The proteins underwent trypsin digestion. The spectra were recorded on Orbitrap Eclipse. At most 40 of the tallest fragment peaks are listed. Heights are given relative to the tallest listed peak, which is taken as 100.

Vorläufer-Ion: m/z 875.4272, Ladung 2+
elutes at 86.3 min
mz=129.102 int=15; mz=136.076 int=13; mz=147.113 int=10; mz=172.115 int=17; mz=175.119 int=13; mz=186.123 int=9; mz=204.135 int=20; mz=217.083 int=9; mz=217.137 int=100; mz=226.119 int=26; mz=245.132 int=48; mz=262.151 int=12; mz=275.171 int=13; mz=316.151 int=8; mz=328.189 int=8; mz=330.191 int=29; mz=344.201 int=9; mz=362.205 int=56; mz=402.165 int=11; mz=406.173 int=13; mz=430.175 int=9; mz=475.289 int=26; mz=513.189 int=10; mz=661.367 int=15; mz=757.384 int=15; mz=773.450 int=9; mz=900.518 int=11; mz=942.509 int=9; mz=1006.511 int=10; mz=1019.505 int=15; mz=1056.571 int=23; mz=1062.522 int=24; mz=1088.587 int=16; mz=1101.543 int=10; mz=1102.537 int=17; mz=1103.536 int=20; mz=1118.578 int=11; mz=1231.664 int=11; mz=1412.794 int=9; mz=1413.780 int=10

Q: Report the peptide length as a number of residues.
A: 16 amino acid residues.

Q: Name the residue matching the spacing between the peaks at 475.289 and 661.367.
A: The difference is 186.078, which corresponds to tryptophan (W), residue mass 186.079.

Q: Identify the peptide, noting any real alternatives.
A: MLVDTQGTDQWISAGK (firm)

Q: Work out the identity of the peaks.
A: y(1) +K at 147.113; y(2) +G at 204.135; y(3) +A at 275.171; y(4) +S at 362.205; y(5) +I at 475.289; y(6) +W at 661.367; y(10) at 1062.522; b(2) +ML at 245.132; b(3) +V at 344.201; y(1)-18 at 129.102; y(2)-18 at 186.123; a(2) at 217.137; int. DT at 217.083; int. VDT at 316.151; int. LVD at 328.189; int. DTQG at 402.165; int. DQW at 430.175

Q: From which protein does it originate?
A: Probable fatty acid synthase Fas (Fatty acid synthetase) (fas, P95029), residues 654 to 669.

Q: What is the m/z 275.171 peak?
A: The ion observed at m/z 275.171 is y(3). It represents the last 3 residues (AGK), charge 1+.

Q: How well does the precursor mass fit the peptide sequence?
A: The error is -0.3 ppm relative to the theoretical m/z of 875.4274.